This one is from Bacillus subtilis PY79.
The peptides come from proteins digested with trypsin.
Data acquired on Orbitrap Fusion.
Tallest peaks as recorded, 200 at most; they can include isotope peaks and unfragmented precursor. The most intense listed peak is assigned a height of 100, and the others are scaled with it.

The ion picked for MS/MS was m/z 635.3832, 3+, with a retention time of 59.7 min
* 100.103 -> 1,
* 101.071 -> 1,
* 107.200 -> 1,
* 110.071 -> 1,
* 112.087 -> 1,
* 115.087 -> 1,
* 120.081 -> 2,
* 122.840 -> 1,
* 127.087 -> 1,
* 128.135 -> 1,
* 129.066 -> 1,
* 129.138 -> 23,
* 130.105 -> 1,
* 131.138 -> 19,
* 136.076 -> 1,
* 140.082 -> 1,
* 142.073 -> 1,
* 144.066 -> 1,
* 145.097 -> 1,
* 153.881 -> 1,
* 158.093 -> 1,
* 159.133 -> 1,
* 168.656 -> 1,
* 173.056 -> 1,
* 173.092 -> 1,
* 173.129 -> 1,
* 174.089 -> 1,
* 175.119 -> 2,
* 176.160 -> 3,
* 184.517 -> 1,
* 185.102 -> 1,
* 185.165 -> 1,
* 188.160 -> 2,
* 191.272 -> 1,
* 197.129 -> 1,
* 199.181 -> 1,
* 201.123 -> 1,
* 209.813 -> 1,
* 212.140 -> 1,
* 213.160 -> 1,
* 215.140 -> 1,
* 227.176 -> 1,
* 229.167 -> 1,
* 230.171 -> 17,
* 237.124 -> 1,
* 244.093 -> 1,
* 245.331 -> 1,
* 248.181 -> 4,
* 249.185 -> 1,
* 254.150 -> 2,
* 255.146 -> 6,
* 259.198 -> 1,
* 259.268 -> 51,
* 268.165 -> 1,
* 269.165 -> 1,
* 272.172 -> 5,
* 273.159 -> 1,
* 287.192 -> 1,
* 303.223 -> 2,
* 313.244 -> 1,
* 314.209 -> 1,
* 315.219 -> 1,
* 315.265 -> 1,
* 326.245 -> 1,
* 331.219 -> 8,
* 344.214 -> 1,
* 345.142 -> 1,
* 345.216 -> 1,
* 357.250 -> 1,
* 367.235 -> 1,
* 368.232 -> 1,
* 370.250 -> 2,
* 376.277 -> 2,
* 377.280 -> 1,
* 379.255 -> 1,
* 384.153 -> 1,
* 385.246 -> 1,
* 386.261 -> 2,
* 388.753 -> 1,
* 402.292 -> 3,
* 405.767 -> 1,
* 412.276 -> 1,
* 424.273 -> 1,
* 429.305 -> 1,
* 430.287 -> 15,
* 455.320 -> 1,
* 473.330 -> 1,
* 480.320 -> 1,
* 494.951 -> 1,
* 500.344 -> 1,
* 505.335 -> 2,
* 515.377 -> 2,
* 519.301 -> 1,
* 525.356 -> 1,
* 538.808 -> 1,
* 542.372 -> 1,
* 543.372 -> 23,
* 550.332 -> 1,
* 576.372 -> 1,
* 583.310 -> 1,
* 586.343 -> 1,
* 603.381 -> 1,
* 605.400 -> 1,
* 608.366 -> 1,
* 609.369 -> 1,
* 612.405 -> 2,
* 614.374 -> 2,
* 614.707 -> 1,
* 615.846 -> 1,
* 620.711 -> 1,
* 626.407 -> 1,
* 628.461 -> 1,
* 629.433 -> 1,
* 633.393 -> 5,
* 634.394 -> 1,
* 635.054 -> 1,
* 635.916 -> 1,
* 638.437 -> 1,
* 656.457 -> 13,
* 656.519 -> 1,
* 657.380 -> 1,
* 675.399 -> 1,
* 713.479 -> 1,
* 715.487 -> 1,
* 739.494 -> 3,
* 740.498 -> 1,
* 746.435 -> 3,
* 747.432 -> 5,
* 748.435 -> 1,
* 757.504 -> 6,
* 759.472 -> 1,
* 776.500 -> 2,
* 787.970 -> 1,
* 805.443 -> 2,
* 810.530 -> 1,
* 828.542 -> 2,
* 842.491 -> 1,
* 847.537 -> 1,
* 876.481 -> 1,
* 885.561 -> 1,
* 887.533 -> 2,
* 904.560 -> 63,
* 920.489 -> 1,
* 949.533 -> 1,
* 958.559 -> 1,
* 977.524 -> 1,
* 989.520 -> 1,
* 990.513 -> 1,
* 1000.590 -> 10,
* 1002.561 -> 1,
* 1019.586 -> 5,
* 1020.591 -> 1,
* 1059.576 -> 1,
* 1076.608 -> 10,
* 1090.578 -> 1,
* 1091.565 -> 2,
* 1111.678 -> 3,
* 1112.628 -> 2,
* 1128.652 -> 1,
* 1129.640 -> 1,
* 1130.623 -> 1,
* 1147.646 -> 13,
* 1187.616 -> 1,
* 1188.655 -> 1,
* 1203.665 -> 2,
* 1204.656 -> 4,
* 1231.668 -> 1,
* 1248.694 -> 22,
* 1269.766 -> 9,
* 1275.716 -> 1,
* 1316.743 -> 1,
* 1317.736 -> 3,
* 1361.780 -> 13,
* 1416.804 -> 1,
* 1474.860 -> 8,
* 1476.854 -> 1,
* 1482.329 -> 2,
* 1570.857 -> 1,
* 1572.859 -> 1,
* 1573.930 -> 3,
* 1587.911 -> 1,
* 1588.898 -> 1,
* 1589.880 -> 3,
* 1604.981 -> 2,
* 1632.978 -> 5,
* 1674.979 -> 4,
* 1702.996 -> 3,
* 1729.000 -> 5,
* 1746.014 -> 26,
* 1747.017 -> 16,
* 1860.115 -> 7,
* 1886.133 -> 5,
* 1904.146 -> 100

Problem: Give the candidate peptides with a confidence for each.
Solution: (+229.16)-TVIITAGN(+0.98)GAFK(+229.16)PR
Estimated confidence: near certain
Alternative assignments: none close

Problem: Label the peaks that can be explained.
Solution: [(101.071, "internal AG-CO"), (112.087, "R-NH3 immonium"), (120.081, "F immonium"), (128.135, "reporter"), (129.066, "internal AG"), (129.138, "reporter"), (131.138, "reporter"), (145.097, "internal TA-CO"), (158.093, "y(1)-NH3"), (173.056, "internal GN(+0.98)"), (173.092, "internal TA"), (175.119, "y(1)"), (185.165, "internal VI-CO"), (197.129, "internal IT-H2O"), (199.181, "internal II-CO"), (213.160, "internal VI"), (215.140, "internal IT"), (227.176, "internal II"), (230.171, "whole tag"), (244.093, "internal AGN(+0.98)"), (255.146, "y(2)-NH3"), (272.172, "y(2)"), (303.223, "a(1)"), (315.219, "y(3)++"), (326.245, "internal VII"), (331.219, "b(1)"), (345.142, "internal TAGN(+0.98)"), (388.753, "y(4)++"), (402.292, "a(2)"), (412.276, "b(2)-H2O"), (424.273, "y(5)++"), (430.287, "b(2)"), (455.320, "internal K(+229.16)P"), (505.335, "internal FK(+229.16)"), (515.377, "a(3)"), (525.356, "b(3)-H2O"), (538.808, "y(8)++"), (543.372, "b(3)"), (576.372, "internal AFK(+229.16)"), (612.405, "y(3)-NH3"), (615.846, "y(10)-H2O++"), (628.461, "a(4)"), (629.433, "y(3)"), (633.393, "internal GAFK(+229.16)"), (634.394, "internal GAFK(+229.16) iso1"), (656.457, "b(4)"), (739.494, "b(5)-H2O"), (740.498, "b(5)-H2O iso1"), (757.504, "b(5)"), (759.472, "y(4)-NH3"), (776.500, "y(4)"), (810.530, "b(6)-H2O"), (828.542, "b(6)"), (847.537, "y(5)"), (885.561, "b(7)"), (887.533, "y(6)-NH3"), (904.560, "y(6)"), (1000.590, "b(8)"), (1002.561, "y(7)-NH3"), (1019.586, "y(7)"), (1020.591, "y(7) iso1"), (1059.576, "y(8)-NH3"), (1076.608, "y(8)"), (1128.652, "b(10)"), (1130.623, "y(9)-NH3"), (1147.646, "y(9)"), (1231.668, "y(10)-NH3"), (1248.694, "y(10)"), (1275.716, "b(11)"), (1361.780, "y(11)"), (1474.860, "y(12)"), (1573.930, "y(13)"), (1604.981, "a(12)"), (1632.978, "b(12)"), (1904.146, "precursor")]

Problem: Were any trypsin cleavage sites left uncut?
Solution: There are none.

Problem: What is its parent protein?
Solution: Ferredoxin--NADP reductase 2 (yumC, O05268), residues 114 to 127.

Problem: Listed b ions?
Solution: b1, b2, b3, b4, b5, b6, b7, b8, b10, b11 and b12.